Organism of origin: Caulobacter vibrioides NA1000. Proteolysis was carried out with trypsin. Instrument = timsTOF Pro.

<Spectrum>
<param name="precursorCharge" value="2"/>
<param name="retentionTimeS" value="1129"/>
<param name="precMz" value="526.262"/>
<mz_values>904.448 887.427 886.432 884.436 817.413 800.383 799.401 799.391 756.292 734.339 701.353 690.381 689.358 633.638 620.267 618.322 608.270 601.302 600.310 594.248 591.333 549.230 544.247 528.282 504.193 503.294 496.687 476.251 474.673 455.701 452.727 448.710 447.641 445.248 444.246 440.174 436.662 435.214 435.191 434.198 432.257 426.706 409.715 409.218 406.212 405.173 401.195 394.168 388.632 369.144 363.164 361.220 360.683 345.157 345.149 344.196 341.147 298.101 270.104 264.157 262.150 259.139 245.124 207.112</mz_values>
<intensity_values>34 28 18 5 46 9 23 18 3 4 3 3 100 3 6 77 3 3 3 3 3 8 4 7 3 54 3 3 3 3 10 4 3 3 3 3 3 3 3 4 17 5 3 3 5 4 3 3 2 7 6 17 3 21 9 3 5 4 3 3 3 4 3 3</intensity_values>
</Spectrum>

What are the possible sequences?
FSQADAAVSR
Certainty: confident

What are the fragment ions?
a2 207.112 | y2-17 245.124 | y2 262.150 | y3-17 344.196 | b3-18 345.157 | y3 361.220 | b3 363.164 | a4 406.212 | y4 432.257 | b4 434.198 | y9^2 452.727 | y5 503.294 | b5 549.230 | y6-18 600.310 | y6-17 601.302 | y6 618.322 | b6 620.267 | y7 689.358 | y8-18 799.401 | y8-17 800.383 | y8 817.413 | y9-18 886.432 | y9-17 887.427 | y9 904.448

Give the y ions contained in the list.
y2, y3, y4, y5, y6, y7, y8 and y9.